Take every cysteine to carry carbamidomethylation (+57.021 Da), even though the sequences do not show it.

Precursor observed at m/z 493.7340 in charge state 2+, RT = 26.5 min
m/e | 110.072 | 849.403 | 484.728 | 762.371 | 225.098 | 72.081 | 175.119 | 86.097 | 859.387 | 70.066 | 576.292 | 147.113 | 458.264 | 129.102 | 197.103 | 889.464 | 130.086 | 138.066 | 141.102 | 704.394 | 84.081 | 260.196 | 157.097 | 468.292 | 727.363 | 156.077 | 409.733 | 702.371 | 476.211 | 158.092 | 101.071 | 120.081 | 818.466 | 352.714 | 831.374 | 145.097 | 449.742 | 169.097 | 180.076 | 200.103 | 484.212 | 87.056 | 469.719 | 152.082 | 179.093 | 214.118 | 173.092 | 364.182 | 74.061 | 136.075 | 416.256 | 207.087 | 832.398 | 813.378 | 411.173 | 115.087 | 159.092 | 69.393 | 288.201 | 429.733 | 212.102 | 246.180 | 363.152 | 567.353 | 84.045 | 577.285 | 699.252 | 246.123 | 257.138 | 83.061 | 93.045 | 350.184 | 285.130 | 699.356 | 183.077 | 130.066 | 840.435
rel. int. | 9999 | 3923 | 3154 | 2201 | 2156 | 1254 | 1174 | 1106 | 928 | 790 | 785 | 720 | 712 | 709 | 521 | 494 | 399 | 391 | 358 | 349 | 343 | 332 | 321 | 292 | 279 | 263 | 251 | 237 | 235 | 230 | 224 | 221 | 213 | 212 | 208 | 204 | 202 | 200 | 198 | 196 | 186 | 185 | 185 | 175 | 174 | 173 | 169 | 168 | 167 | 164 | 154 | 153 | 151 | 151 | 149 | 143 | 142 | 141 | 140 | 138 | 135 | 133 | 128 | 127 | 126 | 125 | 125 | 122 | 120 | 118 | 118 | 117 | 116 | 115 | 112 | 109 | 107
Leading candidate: HSWCQIR - confident, 99%
Molecular formula: C42H63N15O11S
Intensity explained: 62%
Bonds covered: 5 of 6
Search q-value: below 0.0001
Precursor neutral mass: 985.453 Da
Ions assigned:
- H immonium, 110.07
- y(6), 849.40
- parent-H2O^2, 484.73
- y(5), 762.37
- b(2), 225.10
- y(1), 175.12
- L/I immonium, 86.10
- y(4), 576.29
- a(2), 197.10
- y(1)-NH3, 158.09
- Q immonium, 101.07
- b(2)-H2O, 207.09
- b(3), 411.17
- W immonium, 159.09
- y(2), 288.20
- Q-NH3 immonium, 84.05

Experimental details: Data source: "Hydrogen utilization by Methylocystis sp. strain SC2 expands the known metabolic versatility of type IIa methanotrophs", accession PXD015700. The sample was prepared from Methylocystis hydrogenophila. The sample: strain: SC2; material: cells. Digestion enzyme: trypsin. Instrument used: Q Exactive.